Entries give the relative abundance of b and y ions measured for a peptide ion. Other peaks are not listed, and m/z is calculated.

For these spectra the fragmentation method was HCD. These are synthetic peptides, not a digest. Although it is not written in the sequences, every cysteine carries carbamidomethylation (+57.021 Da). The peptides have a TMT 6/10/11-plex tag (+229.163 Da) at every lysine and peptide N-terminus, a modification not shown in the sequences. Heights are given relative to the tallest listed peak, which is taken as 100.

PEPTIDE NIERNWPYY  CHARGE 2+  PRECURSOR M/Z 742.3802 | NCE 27
182.0812	7	y1
344.2131	23	b1
345.1445	10	y2
371.7241	9	b4 2+
428.7455	32	b5 2+
442.1973	61	y3
457.2972	14	b2
521.7852	66	b6 2+
570.3116	81	b7 2+
586.3398	22	b3
628.2766	10	y4
651.8433	100	b8 2+
856.4838	14	b5
898.4206	28	y6
1027.4633	18	y7
1042.5631	42	b6
1139.6160	17	b7
1140.5472	28	y8

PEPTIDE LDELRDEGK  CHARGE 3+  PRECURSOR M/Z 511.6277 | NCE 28
343.2543	2	b1
376.2757	4	y1
428.7581	7	b5 2+
433.2972	13	y2
458.2812	19	b2
473.7796	100	y6 2+
486.2716	11	b6 2+
538.3009	35	y7 2+
550.7929	9	b7 2+
562.3398	6	y3
587.3238	36	b3
595.8144	3	y8 2+
677.3668	5	y4
700.4079	2	b4

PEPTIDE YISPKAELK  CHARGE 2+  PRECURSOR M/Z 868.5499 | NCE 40
376.2757	49	y1
393.2336	100	b1
489.3598	29	y2
506.3176	46	b2
572.3787	23	y6 2+
593.3496	42	b3
615.8947	16	y7 2+
618.4024	12	y3
624.3737	10	b7 2+
689.4395	20	y4
1047.6603	12	b5
1118.6974	12	b6
1143.7501	39	y6
1230.7822	31	y7
1247.7400	25	b7

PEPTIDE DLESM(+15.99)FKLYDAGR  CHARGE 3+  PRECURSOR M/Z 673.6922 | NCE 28
175.1190	23	y1
303.1775	100	y3
345.1971	18	b1
458.2812	9	b2
581.2678	5	y5
587.3238	14	b3
663.3624	9	b7 2+
694.3519	5	y6
837.9398	5	y12 2+
858.9496	27	b10 2+
922.9789	5	b12 2+

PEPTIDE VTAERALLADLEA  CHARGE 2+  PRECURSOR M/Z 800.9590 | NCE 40
219.0975	2	y2
329.2386	18	b1
429.2558	4	b6 2+
430.2863	7	b2
485.7978	8	b7 2+
501.3234	8	b3
542.3398	8	b8 2+
577.8584	9	b9 2+
630.3660	9	b4
635.3718	100	b10 2+
691.9139	6	b11 2+
756.4352	8	b12 2+
786.4671	2	b5
970.5883	1	b7
971.5520	4	y9
1083.6724	1	b8
1100.5946	1	y10
1154.7095	1	b9
1171.6317	2	y11
1269.7365	7	b10
1272.6794	5	y12

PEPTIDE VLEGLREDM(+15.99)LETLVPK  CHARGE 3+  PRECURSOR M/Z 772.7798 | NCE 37
237.1679	5	y2 2+
329.2386	11	b1
376.2757	11	y1
442.3227	5	b2
449.2896	4	b6 2+
458.2893	1	y6 2+
473.3285	100	y2
513.8109	2	b7 2+
571.3243	36	b8 2+
572.3969	11	y3
628.3867	3	b4
644.8420	2	b9 2+
685.4810	5	y4
741.4708	5	b5
765.9054	4	b11 2+
786.5287	6	y5
816.4293	6	b12 2+
872.9713	5	b13 2+
873.4871	6	y13 2+
915.5712	2	y6
922.5055	4	b14 2+
994.5504	2	y15 2+
1028.6553	1	y7
1141.6415	2	b8

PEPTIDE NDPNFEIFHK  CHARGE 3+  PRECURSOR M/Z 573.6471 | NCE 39
257.1710	68	y2 2+
330.7052	21	y3 2+
344.2131	10	b1
376.2757	95	y1
387.2472	8	y4 2+
459.2401	100	b2
513.3347	84	y2
525.3027	1	y6 2+
556.2928	11	b3
630.8505	6	y8 2+
660.4031	56	y3
670.3358	91	b4
672.3327	3	b9 2+
773.4871	16	y4
817.4042	25	b5
902.5297	5	y5
946.4468	53	b6
1049.5981	2	y6
1059.5309	11	b7
1206.5992	4	b8

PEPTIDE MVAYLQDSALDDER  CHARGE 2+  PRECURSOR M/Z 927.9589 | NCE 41
175.1190	43	y1
304.1616	100	y2
361.2107	61	b1
419.1885	23	y3
460.2791	39	b2
531.3162	45	b3
534.2155	3	y4
647.2995	2	y5
694.3796	29	b4
718.3366	2	y6
805.3687	20	y7
807.4636	9	b5
920.3956	2	y8
935.5222	2	b6
1050.5492	4	b7
1137.5812	1	b8
1161.5382	2	y10
1324.6016	1	y11
1395.6387	2	y12

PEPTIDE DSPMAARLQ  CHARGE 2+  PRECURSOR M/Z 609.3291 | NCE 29
147.0764	48	y1
260.1605	22	y2
345.1971	82	b1
432.2292	30	b2
479.7525	100	b7 2+
487.2987	4	y4
536.2946	37	b8 2+
558.3358	8	y5
660.3224	21	b4
731.3596	25	b5
786.4291	33	y7
802.3967	17	b6
873.4611	55	y8

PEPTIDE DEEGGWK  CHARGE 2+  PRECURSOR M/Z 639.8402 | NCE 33
345.1971	100	b1
376.2757	82	y1
474.2397	76	b2
562.3550	21	y2
603.2823	77	b3
619.3765	24	y3
660.3038	23	b4
676.3979	98	y4
717.3253	27	b5
805.4406	41	y5
903.4046	28	b6
934.4832	39	y6

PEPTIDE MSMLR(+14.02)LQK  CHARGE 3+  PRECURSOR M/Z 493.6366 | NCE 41
252.6708	3	y2 2+
361.2107	30	b1
376.2757	77	y1
394.2712	4	y4 2+
431.7457	16	b5 2+
448.2427	66	b2
450.8132	3	y5 2+
504.3343	76	y2
552.3170	8	b7 2+
559.8495	27	y7 2+
579.2832	100	b3
617.4184	59	y3
692.3672	40	b4

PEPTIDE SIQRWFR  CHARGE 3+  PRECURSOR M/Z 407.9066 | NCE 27
175.1190	74	y1
254.6370	8	y3 2+
317.2022	36	b1
322.1874	49	y2
332.6875	13	y4 2+
357.7266	89	b4 2+
396.7168	4	y5 2+
430.2863	100	b2
450.7663	34	b5 2+
453.2589	13	y6 2+
508.2667	83	y3
524.3005	96	b6 2+
558.3448	23	b3

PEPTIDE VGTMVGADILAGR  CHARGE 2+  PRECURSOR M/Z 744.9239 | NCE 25
175.1190	12	y1
232.1404	5	y2
303.1775	5	y3
329.2386	45	b1
386.2601	10	b2
416.2616	5	y4
487.3078	11	b3
529.3456	100	y5
618.3483	16	b4
644.3726	2	y6
715.4097	3	y7
717.4167	19	b5
772.4312	21	y8
774.4381	4	b6
871.4996	10	y9
960.5022	61	b8
1002.5401	8	y10
1073.5863	8	b9
1103.5878	2	y11
1160.6093	23	y12
1186.6703	5	b10
1257.7074	3	b11
1314.7289	3	b12